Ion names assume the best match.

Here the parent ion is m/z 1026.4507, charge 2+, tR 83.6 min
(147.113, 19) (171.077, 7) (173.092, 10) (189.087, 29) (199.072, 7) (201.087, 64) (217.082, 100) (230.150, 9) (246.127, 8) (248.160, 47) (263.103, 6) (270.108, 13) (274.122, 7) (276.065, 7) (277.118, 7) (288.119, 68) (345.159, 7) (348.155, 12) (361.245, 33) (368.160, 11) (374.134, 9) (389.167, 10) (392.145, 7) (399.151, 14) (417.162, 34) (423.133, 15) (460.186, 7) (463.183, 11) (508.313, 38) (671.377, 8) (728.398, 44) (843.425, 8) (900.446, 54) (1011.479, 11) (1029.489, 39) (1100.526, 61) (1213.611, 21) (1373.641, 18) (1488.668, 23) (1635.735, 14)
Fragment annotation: {"y1": 147.11, "internal EA-28": 173.09, "a2": 189.09, "b2-18": 199.07, "internal EA": 201.09, "b2": 217.08, "y2-18": 230.15, "internal C(cam)L-28": 246.13, "y2": 248.16, "internal FD": 263.10, "b3-18": 270.11, "internal C(cam)L": 274.12, "internal DC(cam)": 276.07, "internal EF": 277.12, "b3": 288.12, "internal C(cam)LA": 345.16, "internal AEF": 348.16, "y3": 361.25, "internal GYF": 368.16, "internal EFD-18": 374.13, "a4": 389.17, "internal EFD": 392.15, "b4-18": 399.15, "b4": 417.16, "internal FDC(cam)": 423.13, "internal DC(cam)LA": 460.19, "internal AEFD": 463.18, "y4": 508.31, "y5": 671.38, "y6": 728.40, "y7": 843.43, "y8": 900.45, "y9-18": 1011.48, "y9": 1029.49, "y10": 1100.53, "y11": 1213.61, "y12": 1373.64, "y13": 1488.67, "y14": 1635.74}
Best match: SEAEFDC(cam)LAEGDGYFLTK
Reliability: 0.99
Formula: C90H130N20O33S
Monoisotopic mass: 2050.8830 Da
Error: +1.9 ppm
Bond coverage: 16 of 17
Neutral mass: 2050.887 Da
Stretches of unproven order: S1-E2

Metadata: Digestion was done with trypsin. Data were collected on Q Exactive.